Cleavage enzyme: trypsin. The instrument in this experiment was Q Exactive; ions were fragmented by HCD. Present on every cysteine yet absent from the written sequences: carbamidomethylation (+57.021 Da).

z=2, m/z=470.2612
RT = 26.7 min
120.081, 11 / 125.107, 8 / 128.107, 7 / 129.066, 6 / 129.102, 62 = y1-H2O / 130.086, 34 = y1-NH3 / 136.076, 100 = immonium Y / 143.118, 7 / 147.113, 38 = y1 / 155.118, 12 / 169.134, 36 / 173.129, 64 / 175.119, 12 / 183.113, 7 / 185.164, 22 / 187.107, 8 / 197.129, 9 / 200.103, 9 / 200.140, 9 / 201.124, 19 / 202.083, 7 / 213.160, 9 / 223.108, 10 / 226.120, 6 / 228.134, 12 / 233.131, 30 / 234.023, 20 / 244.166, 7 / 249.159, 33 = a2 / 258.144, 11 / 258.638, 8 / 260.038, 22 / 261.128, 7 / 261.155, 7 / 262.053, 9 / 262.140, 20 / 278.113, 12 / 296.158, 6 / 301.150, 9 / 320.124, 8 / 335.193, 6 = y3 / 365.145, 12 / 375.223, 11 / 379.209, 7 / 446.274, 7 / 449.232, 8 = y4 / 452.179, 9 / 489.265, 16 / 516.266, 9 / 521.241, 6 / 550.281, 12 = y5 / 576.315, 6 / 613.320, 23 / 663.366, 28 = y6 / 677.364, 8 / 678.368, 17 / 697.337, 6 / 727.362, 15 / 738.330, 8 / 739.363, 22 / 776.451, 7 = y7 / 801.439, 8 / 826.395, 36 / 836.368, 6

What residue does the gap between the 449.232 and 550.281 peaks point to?
Gap 101.049: threonine (T), residue mass 101.048.

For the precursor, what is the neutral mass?
938.508 Da, the result of (m/z minus 1.00728) times 2.

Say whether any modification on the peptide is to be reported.
Negative.

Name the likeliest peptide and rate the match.
YLLTNSTK [secure, 99%]